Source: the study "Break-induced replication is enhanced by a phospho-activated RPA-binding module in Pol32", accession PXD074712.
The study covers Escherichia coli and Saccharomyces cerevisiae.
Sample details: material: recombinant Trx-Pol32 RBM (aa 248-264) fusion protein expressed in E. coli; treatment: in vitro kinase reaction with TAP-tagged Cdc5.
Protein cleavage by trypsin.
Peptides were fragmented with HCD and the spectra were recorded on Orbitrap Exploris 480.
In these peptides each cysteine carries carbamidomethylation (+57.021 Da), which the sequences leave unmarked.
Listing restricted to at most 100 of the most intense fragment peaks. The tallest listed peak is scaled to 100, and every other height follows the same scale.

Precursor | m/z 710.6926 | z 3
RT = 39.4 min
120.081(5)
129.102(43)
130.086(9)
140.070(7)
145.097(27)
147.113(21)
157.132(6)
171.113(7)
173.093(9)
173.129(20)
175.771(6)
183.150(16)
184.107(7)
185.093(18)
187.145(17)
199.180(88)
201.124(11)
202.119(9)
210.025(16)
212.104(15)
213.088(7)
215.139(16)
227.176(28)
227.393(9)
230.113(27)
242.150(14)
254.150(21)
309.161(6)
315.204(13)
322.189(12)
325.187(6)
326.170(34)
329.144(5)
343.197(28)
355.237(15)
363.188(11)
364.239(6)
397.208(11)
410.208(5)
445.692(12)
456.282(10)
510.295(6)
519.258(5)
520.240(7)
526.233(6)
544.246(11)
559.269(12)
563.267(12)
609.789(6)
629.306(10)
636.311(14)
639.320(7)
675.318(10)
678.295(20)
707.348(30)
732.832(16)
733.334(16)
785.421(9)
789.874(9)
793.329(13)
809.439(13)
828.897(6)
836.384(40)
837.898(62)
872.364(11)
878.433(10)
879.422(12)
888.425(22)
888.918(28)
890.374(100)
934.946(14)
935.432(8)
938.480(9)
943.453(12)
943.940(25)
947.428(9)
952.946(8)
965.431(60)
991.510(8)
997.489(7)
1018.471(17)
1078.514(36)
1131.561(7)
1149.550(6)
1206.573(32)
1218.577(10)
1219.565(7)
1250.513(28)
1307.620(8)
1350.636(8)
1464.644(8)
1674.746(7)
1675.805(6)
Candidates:
#1 LLQTPIDMSLKPN(deam)DAESEK (near certain, 99%)
Modified residues: deamidation on N13 | Theoretical neutral mass: 2129.0562 Da | Intensity explained: 46% | Backbone bonds with an ion: 14 of 18 | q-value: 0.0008 | Source protein: Pyruvate decarboxylase isozyme 1 (PDC1, P06169) | Residues: 180-198 | Species: Saccharomyces cerevisiae | Residues the ladder does not order: P5-I6, A15-E16, S17-E18
Explained peaks:
mz,ion
147.113,y1
363.188,y3
563.267,y5
678.295,y6
793.329,y7
890.374,y8
445.692,y8++
1018.471,y9
1131.561,y10
1218.577,y11
675.318,y12++
1464.644,y13
732.832,y13++
837.898,y15++
888.425,y16++
227.176,b2
355.237,b3
456.282,b4
129.102,y1-H2O
130.086,y1-NH3
173.093,y3-H2O++
872.364,y8-H2O
828.897,y15-H2O++
879.422,y16-H2O++
943.453,y17-H2O++
943.940,y17-NH3++
199.180,a2
325.187,internal LQT-H2O
326.170,internal PID
343.197,internal LQT
544.246,internal PIDMS
733.334,y13++ isotope